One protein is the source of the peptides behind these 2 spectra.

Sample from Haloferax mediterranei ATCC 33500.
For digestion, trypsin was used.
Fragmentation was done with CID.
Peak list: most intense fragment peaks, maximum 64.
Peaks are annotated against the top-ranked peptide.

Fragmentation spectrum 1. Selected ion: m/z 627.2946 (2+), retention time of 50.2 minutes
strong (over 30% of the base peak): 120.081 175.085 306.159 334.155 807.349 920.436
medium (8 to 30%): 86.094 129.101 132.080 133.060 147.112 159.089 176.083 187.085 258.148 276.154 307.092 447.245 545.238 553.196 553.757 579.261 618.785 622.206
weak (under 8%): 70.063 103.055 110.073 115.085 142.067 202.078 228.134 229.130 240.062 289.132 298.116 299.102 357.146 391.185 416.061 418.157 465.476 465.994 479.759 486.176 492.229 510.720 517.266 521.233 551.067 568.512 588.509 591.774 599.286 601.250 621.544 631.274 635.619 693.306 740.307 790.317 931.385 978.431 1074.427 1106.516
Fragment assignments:
  86.094 Imm-L/I
  120.081 Imm-F
  129.101 y1-H2O
  147.112 y1
  159.089 Imm-W
  228.134 internal-LN
  258.148 y2-H2O
  276.154 y2
  306.159 a2
  334.155 b2
  391.185 y3
  418.157 internal-NSTD
  447.245 b3
  492.229 y4
  545.238 y9-NH3++
  553.757 y9++
  579.261 y5
  618.785 precursor-NH3++
  693.306 y6
  790.317 y7-NH3
  807.349 y7
  920.436 y8
  978.431 b8
  1106.516 y9
Possible identities: {"FWLNNSTDEK": "high"}

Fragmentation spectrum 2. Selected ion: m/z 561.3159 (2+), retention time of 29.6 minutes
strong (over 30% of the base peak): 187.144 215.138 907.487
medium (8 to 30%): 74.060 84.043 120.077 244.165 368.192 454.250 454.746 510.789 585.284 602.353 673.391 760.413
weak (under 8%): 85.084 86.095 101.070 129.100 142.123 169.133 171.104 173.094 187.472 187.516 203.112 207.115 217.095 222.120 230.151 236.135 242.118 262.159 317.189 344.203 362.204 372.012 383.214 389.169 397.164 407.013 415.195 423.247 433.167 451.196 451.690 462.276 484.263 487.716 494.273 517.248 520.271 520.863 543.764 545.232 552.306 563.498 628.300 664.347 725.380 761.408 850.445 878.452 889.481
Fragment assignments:
  74.060 a1
  84.043 Imm-E-H2O
  86.095 Imm-L/I
  187.144 a2
  215.138 b2
  230.151 internal-TK
  244.165 y2
  344.203 b3-H2O
  362.204 b3
  389.169 internal-SAET
  454.250 y8++
  510.789 y9++
  520.271 b5
  552.306 precursor-H2O++
  602.353 y5
  673.391 y6
  760.413 y7
  878.452 b8
  889.481 y8-H2O
  907.487 y8
Possible identities: {"TIFSAETKPK": "high"}

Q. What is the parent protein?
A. Phosphate ABC transporter periplasmic substrate-binding protein (pstS2, I3R759).

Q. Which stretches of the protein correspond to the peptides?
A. TIFSAETKPK (164-173), FWLNNSTDEK (304-313).

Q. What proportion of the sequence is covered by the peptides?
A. That is 20 of 344 residues, so 6%.